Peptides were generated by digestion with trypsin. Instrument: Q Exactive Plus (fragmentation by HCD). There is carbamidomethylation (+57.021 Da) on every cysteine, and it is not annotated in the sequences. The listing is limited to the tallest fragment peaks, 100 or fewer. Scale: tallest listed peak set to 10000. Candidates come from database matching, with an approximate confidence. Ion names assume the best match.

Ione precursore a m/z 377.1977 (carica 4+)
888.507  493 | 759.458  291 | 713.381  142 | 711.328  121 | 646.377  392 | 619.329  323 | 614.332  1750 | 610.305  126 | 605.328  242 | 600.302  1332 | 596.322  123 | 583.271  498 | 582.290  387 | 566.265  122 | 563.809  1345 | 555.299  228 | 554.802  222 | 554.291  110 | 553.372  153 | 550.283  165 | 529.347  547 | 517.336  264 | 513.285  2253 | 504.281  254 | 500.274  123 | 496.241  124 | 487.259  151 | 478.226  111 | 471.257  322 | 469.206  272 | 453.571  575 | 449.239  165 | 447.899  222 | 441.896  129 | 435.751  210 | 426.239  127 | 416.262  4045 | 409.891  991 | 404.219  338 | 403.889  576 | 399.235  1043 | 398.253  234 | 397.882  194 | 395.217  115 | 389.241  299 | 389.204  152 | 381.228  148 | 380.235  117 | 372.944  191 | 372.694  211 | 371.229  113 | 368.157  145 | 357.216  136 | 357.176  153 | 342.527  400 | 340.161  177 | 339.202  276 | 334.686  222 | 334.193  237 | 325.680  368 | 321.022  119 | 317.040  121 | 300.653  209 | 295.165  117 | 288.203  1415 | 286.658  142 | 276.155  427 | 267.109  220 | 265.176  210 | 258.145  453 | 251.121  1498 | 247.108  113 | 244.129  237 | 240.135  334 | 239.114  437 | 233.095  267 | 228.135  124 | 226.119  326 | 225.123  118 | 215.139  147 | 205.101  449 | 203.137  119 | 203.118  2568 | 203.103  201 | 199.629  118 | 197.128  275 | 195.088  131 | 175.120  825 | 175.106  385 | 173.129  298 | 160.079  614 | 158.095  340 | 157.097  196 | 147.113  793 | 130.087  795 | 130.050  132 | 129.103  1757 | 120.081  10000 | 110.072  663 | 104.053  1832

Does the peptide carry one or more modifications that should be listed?
No reportable modification.

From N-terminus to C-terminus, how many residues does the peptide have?
It contains 12 residues.

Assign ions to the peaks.
104.053 = M immonium; 110.072 = H immonium; 120.081 = F immonium; 129.103 = y1-H2O; 130.087 = y1-NH3; 147.113 = y1; 203.103 = internal TT; 205.101 = internal MT-CO; 233.095 = internal MT; 239.114 = internal TH; 251.121 = a2; 258.145 = y2-H2O; 267.109 = internal HE; 276.155 = y2; 340.161 = internal TTH; 342.527 = y8+++; 368.157 = internal THE; 371.229 = y3-H2O; 372.694 = p-H2O++++; 372.944 = p-NH3++++; 380.235 = y6++; 389.241 = y3; 409.891 = y10+++; 435.751 = y7-H2O++; 453.571 = y11+++; 469.206 = internal TTHE; 500.274 = internal EIEK; 504.281 = y8-H2O++; 513.285 = y8++; 517.336 = y4; 554.802 = y9-H2O++; 555.299 = y9-NH3++; 563.809 = y9++; 605.328 = y10-H2O++; 614.332 = y10++; 646.377 = y5; 759.458 = y6; 888.507 = y7

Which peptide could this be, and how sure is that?
FMTTHEIEKLEK
Probability: 0.99

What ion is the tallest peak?
m/z: 120.081 | Ion: F immonium | Description: the immonium ion of phenylalanine

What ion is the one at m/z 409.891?
The identity of the m/z 409.891 peak is y10+++: the last 10 residues (TTHEIEKLEK), charge 3+.